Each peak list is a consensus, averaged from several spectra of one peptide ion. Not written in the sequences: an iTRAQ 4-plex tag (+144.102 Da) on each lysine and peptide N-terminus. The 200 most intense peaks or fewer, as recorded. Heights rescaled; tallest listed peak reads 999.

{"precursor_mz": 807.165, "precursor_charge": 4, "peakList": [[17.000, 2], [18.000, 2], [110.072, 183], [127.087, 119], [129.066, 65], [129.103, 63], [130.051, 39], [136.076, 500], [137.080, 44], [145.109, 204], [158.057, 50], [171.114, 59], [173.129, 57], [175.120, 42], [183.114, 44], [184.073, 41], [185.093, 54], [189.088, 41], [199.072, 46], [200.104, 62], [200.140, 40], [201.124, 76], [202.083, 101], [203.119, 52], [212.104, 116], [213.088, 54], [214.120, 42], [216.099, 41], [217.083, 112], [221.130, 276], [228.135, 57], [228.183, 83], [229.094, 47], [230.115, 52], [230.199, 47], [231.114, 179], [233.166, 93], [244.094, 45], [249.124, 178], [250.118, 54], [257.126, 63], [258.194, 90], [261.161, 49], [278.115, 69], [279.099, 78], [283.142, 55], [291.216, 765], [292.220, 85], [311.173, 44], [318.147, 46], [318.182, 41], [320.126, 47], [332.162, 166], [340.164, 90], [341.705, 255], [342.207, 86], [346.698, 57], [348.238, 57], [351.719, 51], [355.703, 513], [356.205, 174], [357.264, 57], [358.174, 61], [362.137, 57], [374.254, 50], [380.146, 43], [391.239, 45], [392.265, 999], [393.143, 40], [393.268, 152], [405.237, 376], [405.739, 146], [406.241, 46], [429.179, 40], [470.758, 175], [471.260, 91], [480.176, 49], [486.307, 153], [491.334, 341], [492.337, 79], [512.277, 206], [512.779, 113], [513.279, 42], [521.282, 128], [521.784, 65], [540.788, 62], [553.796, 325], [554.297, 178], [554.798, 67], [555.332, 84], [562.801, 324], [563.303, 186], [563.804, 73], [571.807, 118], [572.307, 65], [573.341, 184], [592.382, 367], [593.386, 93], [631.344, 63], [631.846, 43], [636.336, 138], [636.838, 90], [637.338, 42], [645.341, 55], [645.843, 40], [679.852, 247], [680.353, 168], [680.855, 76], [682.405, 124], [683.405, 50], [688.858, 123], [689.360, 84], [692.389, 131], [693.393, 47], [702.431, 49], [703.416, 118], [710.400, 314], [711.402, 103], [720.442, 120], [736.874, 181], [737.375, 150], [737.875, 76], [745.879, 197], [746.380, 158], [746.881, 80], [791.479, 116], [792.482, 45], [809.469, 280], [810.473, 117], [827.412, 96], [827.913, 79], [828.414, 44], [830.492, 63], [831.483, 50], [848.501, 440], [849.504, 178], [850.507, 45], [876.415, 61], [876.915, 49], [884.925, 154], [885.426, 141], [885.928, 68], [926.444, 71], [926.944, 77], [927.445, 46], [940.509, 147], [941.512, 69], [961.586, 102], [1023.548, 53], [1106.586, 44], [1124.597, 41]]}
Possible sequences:
#1 IVESHVMTTFSNYDTFTFLGAQTVTK [99%]
Share of listed intensity explained: 87% | Bonds covered: 22 of 25 | Residues the ladder does not order: T15-F18
Peak identities:
110.072 → immonium H
129.066 → internal-GA
136.076 → immonium Y
137.080 → immonium Y 13C
145.109 → whole tag
171.114 → internal-LG
173.129 → internal-TV-CO
183.114 → internal-TV-H2O
184.073 → internal-SN-H2O
189.088 → internal-ES-CO
199.072 → internal-ES-H2O
200.104 → internal-AQ
201.124 → internal-TV
202.083 → internal-SN
203.119 → internal-VM-CO
212.104 → internal-QT-H2O
217.083 → internal-ES
221.130 → internal-TF-CO
230.115 → internal-QT
230.199 → a1
231.114 → internal-VM
233.166 → internal-FL-CO
249.124 → internal-TF
250.118 → internal-NY-CO
257.126 → internal-GAQ
258.194 → b1
261.161 → internal-FL
278.115 → internal-NY
279.099 → internal-YD
291.216 → y1
292.220 → y1 13C
318.182 → internal-FLG
332.162 → internal-VMT
346.698 → b5-H2O^2
351.719 → y5-H2O^2
355.703 → b5^2
356.205 → b5^2 13C
357.264 → b2
358.174 → internal-GAQT
362.137 → internal-YDT-H2O
374.254 → y2-H2O
380.146 → internal-YDT
392.265 → y2
393.143 → internal-NYD
393.268 → y2 13C
405.237 → b6^2
405.739 → b6^2 13C
406.241 → b6^2 13C2
470.758 → b7^2
471.260 → b7^2 13C
480.176 → internal-SNYD
486.307 → b3
491.334 → y3
492.337 → y3 13C
512.277 → b8-H2O^2
512.779 → b8-H2O^2 13C
513.279 → b8-H2O^2 13C2
521.282 → b8^2
521.784 → b8^2 13C
555.332 → b4-H2O
562.801 → b9-H2O^2
563.303 → b9-H2O^2 13C
563.804 → b9-H2O^2 13C2
571.807 → b9^2
572.307 → b9^2 13C
573.341 → b4
592.382 → y4
593.386 → y4 13C
636.336 → b10-H2O^2
636.838 → b10-H2O^2 13C
637.338 → b10-H2O^2 13C2
645.341 → b10^2
645.843 → b10^2 13C
679.852 → b11-H2O^2
680.353 → b11-H2O^2 13C
680.855 → b11-H2O^2 13C2
682.405 → a5
683.405 → a5 13C
688.858 → b11^2
689.360 → b11^2 13C
692.389 → b5-H2O
693.393 → b5-H2O 13C
702.431 → y5-H2O
703.416 → y5-NH3
710.400 → b5
711.402 → b5 13C
720.442 → y5
736.874 → b12-H2O^2
737.375 → b12-H2O^2 13C
737.875 → b12-H2O^2 13C2
745.879 → b12^2
746.380 → b12^2 13C
746.881 → b12^2 13C2
791.479 → y6
792.482 → y6 13C
809.469 → b6
810.473 → b6 13C
827.412 → b13^2
827.913 → b13^2 13C
828.414 → b13^2 13C2
830.492 → y7-H2O
831.483 → y7-H2O 13C
848.501 → y7
849.504 → y7 13C
850.507 → y7 13C2
876.415 → b14-NH3^2
876.915 → b14-NH3^2 13C
884.925 → b14^2
885.426 → b14^2 13C
885.928 → b14^2 13C2
926.444 → b15-H2O^2
926.944 → b15-H2O^2 13C
927.445 → b15-H2O^2 13C2
940.509 → b7
941.512 → b7 13C
961.586 → y8
1023.548 → b8-H2O
1124.597 → b9-H2O

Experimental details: The analysed material came from Plasmodium falciparum. The peptide ions were fragmented by HCD.